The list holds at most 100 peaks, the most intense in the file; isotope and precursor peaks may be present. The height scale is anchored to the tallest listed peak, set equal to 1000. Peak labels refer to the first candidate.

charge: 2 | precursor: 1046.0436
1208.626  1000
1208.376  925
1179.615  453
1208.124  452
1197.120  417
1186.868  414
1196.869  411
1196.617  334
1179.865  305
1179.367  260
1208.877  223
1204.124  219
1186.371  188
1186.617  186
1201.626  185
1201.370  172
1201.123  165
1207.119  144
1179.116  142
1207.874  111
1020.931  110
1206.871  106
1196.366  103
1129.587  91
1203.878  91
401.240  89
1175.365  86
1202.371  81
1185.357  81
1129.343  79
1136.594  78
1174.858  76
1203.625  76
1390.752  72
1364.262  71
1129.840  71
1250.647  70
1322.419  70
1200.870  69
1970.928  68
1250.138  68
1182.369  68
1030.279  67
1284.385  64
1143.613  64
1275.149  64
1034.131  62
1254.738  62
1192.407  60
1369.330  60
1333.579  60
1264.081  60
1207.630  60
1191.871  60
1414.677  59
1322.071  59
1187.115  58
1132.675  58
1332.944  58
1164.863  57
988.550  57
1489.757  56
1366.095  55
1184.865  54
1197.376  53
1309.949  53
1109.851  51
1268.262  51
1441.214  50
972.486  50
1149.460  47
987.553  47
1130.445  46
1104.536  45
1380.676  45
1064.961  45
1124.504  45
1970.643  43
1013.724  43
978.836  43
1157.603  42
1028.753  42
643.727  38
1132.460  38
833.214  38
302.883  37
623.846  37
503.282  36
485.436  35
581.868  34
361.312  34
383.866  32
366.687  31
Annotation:
y4+ 503.282
y9+ 987.553
b11+ 1104.536
b15+ 1489.757
y9+ M+1 988.550
What it could be:
#1 [Gln->pyro-Glu]-QYLITGGTGMVGSQLVNEIK [60%]

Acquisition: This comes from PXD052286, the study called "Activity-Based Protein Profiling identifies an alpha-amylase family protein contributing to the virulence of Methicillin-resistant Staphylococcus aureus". Source organism: Staphylococcus aureus. Activity-based protein profiling was used to find active retaining glycosidases in methicillin-resistant Staphylococcus aureus as possible drug targets. Live USA300 JE2 cells were labelled with a cocktail of three biotinylated glycosidase probes or with DMSO vehicle, in three biological replicates, and the probe-bound proteins were enriched on streptavidin and identified by LC-MS/MS. Candidate enzymes were then tested by CRISPRi silencing for growth, biofilm formation and virulence. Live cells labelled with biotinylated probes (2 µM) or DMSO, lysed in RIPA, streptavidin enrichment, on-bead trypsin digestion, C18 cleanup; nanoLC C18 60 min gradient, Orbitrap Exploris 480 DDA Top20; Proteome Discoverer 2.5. The sample: strain: USA300 JE2; material: cells; medium: tryptic soy agar with 100 mM MgCl2; time: 24 h growth; extract: streptavidin enrichment of probe-labelled proteins. Digestion enzyme: trypsin. Dissociation method: CID.